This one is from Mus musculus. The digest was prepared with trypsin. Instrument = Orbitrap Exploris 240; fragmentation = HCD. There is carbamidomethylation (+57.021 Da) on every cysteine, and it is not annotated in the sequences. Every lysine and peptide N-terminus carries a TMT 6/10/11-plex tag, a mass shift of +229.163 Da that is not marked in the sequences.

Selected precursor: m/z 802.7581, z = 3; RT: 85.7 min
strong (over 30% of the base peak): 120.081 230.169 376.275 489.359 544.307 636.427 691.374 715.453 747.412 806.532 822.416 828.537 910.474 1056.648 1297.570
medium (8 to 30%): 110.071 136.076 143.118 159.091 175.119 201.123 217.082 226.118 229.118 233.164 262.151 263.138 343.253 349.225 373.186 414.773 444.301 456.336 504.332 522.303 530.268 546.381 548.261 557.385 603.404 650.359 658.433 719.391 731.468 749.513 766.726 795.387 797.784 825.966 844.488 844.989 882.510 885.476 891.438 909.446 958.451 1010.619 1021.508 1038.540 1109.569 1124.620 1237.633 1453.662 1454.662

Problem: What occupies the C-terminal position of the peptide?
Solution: It is lysine (K).

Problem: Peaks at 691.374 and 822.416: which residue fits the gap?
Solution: Spacing 131.042 -> methionine (M), residue mass 131.040.

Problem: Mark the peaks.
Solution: 376.28 = y(1), 489.36 = y(2), 636.43 = y(3), 749.51 = y(4), 806.53 = y(5), 1010.62 = y(7), 544.31 = b(2), 691.37 = b(3), 822.42 = b(4), 909.45 = b(5), 1297.57 = b(9), 1453.66 = b(11), 891.44 = b(5)-H2O, 120.08 = immonium F, 159.09 = immonium W, 230.17 = whole tag, 1454.66 = b(11) 13C

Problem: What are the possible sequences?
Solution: WQFMSEGSDVGFGIFLK
Conf.: very strong
Close rivals: n/a
Likely co-fragmented peptide: TLLTGLLDLQAQYPQFISR/3 at m/z 802.79, with 175.12 = y(1), 262.15 = y(2), 444.30 = b(2), 522.30 = y(4), 557.39 = b(3), 650.36 = y(5), 658.43 = b(4), 715.45 = b(5), 747.41 = y(6), 828.54 = b(6), 910.47 = y(7), 1038.54 = y(8), 1056.65 = b(8), 1109.57 = y(9), 1237.63 = y(10)